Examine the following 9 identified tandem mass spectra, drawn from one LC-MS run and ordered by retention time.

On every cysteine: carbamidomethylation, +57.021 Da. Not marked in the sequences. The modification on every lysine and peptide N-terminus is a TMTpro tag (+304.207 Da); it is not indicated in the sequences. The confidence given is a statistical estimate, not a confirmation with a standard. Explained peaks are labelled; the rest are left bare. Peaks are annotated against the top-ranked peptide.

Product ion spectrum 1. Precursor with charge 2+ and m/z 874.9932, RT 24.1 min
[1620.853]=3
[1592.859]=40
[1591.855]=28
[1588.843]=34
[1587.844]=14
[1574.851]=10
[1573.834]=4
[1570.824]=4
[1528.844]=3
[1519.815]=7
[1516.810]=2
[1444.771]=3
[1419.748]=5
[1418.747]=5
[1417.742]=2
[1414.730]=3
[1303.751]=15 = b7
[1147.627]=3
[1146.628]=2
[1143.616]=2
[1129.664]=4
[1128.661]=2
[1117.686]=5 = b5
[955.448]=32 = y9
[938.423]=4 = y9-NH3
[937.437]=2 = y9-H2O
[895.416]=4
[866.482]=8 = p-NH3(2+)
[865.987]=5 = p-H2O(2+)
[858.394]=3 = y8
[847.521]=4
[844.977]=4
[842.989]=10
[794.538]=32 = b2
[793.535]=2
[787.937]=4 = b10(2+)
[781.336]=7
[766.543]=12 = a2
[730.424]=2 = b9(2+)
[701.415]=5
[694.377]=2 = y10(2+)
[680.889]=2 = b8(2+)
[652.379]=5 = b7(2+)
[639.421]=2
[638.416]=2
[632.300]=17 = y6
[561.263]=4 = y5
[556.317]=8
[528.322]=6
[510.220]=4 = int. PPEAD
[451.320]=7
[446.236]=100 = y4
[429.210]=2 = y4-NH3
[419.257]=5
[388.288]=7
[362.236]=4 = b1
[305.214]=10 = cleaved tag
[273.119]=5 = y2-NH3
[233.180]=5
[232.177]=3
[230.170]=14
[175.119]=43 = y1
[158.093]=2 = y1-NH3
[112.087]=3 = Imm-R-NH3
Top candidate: GKPPEADGVDR (confidence 0.99)
Measured neutral mass: 1747.972 Da

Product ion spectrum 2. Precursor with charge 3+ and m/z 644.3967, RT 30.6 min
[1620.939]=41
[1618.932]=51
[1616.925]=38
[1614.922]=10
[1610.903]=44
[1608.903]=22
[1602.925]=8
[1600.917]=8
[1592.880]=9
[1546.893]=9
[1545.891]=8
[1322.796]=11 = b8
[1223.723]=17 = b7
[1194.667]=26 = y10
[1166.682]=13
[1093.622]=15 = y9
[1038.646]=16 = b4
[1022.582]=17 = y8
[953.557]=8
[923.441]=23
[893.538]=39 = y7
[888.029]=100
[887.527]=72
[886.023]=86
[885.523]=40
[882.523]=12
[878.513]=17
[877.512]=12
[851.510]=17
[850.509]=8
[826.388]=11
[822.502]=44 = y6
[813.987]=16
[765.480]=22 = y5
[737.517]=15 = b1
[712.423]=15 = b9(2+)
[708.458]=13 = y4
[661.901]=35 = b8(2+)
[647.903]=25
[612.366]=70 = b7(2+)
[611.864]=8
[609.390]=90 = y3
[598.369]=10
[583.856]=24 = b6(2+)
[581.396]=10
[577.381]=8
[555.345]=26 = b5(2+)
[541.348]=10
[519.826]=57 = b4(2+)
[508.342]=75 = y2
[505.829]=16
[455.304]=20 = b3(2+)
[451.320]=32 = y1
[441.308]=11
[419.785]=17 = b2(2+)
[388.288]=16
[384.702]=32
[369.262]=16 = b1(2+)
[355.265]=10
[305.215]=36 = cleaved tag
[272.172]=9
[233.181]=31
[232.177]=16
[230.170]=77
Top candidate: KTAEAGGVTGK (confidence 0.99)
Measured neutral mass: 1930.168 Da

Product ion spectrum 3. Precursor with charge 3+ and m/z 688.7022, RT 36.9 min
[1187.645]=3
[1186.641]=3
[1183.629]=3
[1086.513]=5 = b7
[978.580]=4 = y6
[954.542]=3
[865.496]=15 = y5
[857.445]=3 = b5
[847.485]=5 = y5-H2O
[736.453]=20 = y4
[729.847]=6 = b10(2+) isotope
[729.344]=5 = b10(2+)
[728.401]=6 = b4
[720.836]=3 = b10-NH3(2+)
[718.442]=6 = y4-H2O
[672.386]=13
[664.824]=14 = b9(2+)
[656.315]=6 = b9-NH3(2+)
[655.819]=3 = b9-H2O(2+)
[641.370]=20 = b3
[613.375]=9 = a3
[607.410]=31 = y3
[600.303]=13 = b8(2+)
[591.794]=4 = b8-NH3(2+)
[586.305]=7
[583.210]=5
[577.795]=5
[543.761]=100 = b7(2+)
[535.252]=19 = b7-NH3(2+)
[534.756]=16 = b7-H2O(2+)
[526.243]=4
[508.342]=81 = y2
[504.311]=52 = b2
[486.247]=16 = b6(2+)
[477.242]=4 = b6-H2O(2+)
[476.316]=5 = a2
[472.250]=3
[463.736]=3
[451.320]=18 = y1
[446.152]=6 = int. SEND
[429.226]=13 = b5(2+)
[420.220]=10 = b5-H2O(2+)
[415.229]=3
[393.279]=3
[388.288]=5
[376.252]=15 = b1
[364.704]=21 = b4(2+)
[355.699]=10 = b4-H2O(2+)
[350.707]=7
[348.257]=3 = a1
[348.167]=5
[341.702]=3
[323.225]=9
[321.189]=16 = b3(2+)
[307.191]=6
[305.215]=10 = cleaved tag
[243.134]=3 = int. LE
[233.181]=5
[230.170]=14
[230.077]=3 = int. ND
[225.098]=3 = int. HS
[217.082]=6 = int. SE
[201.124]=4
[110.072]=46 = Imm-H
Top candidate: AQHSENDLEEVGK (confidence 0.99)
Measured neutral mass: 2063.085 Da

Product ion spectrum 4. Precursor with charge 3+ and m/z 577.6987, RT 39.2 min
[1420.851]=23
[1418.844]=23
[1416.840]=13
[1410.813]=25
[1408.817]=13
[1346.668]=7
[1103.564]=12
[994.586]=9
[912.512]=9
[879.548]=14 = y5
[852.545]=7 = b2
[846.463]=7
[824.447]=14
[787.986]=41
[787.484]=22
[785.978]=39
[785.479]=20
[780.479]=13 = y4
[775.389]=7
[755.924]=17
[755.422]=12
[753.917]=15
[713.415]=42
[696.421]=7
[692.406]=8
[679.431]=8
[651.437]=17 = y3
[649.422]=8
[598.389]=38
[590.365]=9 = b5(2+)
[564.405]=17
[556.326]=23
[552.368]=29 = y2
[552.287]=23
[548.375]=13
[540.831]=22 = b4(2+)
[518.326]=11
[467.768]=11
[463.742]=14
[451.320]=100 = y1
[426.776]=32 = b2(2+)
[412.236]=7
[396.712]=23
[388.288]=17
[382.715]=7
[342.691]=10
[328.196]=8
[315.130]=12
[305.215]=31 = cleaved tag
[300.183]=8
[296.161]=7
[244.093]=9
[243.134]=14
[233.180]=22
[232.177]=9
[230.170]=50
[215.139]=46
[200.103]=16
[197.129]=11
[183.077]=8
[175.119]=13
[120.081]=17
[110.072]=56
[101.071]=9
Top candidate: KDVEVTK (confidence 0.99)
Measured neutral mass: 1730.074 Da

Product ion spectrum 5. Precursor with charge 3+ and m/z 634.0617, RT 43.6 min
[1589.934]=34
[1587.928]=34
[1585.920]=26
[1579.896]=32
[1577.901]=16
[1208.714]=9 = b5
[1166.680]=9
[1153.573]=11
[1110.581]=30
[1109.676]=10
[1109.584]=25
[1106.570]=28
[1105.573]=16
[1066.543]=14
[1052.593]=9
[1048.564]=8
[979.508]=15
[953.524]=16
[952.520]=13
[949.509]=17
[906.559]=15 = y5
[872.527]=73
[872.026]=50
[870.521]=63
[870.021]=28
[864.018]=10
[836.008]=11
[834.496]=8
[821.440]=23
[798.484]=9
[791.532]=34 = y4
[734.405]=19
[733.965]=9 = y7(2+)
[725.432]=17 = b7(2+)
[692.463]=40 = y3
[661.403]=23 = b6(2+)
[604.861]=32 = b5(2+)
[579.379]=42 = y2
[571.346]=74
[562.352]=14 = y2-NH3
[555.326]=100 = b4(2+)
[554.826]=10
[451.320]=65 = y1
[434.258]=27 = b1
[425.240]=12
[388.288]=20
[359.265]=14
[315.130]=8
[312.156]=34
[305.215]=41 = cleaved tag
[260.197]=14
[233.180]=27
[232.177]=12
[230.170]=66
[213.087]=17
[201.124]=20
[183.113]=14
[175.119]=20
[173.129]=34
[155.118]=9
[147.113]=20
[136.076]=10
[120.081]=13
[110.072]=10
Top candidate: EKQDVLQK (confidence 0.99)
Measured neutral mass: 1899.163 Da

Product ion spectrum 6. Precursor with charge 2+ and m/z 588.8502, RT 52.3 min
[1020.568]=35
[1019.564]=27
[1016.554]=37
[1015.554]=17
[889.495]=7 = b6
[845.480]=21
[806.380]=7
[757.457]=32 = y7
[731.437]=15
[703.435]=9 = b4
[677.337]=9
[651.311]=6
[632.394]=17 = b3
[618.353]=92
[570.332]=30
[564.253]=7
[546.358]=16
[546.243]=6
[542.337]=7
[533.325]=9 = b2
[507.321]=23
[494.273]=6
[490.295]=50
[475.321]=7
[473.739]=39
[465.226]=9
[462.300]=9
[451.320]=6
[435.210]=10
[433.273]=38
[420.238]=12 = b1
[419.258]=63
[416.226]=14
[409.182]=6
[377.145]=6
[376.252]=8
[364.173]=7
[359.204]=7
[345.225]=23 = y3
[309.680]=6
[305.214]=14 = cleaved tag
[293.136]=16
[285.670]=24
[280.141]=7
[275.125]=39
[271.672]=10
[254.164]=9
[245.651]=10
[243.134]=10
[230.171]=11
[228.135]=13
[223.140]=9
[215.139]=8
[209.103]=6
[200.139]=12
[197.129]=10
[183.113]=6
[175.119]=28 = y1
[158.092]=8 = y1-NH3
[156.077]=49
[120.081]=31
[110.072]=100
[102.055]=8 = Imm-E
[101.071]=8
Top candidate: DIVAEGLR (confidence 0.90)
Measured neutral mass: 1175.686 Da
Likely co-fragmented peptide: NAQLNIELEAAHH, charge 3, m/z 588.65; its peaks: y1 at 156.077, y2 at 293.136, y3 at 364.173, y4 at 435.210, b2 at 490.295, y5 at 564.253, b3 at 618.353, y6 at 677.337, b4 at 731.437, y7 at 806.380, b5 at 845.480

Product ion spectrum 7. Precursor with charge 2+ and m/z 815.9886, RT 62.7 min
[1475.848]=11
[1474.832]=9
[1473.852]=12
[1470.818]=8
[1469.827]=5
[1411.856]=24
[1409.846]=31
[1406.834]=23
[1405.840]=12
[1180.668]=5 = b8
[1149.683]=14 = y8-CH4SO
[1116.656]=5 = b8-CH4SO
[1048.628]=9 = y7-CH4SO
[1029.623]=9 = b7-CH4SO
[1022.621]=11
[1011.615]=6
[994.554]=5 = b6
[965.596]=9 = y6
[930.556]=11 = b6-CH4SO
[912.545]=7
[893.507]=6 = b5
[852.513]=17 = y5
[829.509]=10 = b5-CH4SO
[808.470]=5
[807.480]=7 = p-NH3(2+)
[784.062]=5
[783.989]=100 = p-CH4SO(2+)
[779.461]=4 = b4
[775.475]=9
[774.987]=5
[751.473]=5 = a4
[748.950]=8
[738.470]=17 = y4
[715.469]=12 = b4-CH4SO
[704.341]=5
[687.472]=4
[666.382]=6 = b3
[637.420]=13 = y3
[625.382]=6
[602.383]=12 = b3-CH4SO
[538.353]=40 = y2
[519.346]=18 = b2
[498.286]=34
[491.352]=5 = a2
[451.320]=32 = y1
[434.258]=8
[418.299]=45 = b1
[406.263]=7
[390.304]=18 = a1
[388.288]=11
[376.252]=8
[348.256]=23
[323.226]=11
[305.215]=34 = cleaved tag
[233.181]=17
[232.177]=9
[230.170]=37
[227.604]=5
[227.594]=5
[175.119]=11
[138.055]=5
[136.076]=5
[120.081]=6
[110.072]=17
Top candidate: LTM[Oxidation]LNTVSK (confidence 0.99)
Measured neutral mass: 1629.963 Da

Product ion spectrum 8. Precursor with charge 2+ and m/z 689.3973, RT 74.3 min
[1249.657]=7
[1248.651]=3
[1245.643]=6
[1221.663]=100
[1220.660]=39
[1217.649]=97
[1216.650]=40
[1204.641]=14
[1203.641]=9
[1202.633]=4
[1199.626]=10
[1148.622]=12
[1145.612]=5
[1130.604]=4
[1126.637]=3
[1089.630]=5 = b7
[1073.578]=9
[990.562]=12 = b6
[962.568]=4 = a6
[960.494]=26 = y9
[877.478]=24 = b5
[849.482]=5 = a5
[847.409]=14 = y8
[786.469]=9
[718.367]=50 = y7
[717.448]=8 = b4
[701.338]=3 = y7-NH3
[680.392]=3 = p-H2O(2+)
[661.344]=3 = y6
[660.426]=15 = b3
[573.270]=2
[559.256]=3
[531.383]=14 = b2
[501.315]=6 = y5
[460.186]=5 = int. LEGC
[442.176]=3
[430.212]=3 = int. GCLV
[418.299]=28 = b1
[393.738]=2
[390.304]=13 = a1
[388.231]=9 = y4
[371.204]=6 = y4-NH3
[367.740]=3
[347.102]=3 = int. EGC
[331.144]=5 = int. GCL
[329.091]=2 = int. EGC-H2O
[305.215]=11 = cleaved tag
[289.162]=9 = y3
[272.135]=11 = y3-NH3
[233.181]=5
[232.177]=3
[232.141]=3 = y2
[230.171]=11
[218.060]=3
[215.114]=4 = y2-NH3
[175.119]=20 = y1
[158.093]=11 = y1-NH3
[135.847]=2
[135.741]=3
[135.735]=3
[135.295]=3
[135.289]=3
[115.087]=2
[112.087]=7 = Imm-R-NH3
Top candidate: LLEGCLVGGR (confidence 0.99)
Measured neutral mass: 1376.780 Da

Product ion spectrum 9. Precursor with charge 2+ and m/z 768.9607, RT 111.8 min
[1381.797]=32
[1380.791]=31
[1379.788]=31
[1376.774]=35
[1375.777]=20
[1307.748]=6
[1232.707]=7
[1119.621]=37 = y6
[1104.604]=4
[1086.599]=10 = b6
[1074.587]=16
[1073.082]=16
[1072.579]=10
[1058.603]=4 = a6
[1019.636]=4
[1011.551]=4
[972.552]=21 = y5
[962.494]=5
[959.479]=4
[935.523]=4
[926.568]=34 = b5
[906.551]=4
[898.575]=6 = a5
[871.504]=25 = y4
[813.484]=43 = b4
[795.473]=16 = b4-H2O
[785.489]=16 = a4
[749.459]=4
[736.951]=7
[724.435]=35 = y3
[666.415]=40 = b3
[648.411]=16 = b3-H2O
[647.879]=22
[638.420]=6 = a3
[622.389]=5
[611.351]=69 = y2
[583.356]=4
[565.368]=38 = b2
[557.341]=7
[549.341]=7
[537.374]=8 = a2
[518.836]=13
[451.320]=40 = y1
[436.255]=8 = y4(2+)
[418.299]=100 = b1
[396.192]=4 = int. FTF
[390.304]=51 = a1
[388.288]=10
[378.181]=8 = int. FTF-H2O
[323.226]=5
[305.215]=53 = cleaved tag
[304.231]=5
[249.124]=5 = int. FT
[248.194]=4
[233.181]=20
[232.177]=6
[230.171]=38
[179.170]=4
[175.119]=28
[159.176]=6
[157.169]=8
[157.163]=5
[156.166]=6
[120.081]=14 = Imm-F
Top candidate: IFTFICK (confidence 0.99)
Measured neutral mass: 1535.907 Da

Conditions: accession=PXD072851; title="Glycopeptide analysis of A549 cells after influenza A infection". Host proteins cross-linked to influenza A haemagglutinin were knocked down by siRNA in A549 cells, and the effect on the host proteome and on haemagglutinin glycosylation after infection was measured. Full proteome and glycopeptide-enriched samples were TMT-labelled, pooled and pre-fractionated before LC-MS/MS; these runs are full-proteome fractions of one TMT set. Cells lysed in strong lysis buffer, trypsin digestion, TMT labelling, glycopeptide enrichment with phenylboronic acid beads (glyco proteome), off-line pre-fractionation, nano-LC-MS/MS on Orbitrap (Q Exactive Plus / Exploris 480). Sample details: organism: Homo sapiens; influenza A virus; strain: A549; material: cells; fraction: F14. Protein digestion was performed with trypsin. Fragmentation = HCD.